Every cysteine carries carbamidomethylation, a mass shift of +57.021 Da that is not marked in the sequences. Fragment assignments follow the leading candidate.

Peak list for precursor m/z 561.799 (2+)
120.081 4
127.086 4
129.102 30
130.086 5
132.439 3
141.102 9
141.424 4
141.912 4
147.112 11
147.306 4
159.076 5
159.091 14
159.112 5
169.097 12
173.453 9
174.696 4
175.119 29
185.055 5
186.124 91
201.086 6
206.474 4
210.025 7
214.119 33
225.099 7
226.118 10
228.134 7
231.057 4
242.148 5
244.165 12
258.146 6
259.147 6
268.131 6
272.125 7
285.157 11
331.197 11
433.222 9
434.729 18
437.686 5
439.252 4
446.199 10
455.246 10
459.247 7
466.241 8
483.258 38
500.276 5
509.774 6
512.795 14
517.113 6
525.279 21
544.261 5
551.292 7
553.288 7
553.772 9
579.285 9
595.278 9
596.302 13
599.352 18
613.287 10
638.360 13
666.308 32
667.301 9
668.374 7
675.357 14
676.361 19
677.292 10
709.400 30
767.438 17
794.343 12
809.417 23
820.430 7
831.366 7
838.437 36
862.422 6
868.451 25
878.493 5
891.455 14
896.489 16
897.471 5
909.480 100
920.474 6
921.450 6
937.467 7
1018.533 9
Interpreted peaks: 147.112 (y1), 244.165 (y2), 331.197 (y3), 525.279 (y5), 638.360 (y6), 709.400 (y7), 838.437 (y8), 909.480 (y9), 455.246 (y9 2+), 214.119 (b2), 285.157 (b3), 129.102 (y1-H2O), 130.086 (y1-NH3), 820.430 (y8-H2O), 891.455 (y9-H2O), 268.131 (b3-NH3), 186.124 (a2), 553.288 (parent-NH3 2+), 242.148 (int(ALG)), 272.125 (int(AEA))
Peptide call: NVAEALGHSPK (0.99)
Modifications: none; Elemental formula: C48H79N15O16; Monoisotopic mass: 1121.5829 Da; Matched intensity: 43%; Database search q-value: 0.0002; Residues the ladder does not order: N1-V2, G7-H8

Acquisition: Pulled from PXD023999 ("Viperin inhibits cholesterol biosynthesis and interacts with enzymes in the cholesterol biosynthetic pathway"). Organism(s): Homo sapiens. Sample details: strain: HEK293T; material: cells; genotype: 3x-FLAG-viperin overexpression; treatment: anti-FLAG pull-down; extract: anti-FLAG immunoprecipitation. Enzymatic digestion was performed using trypsin. Instrument: Orbitrap Fusion; fragmentation: HCD.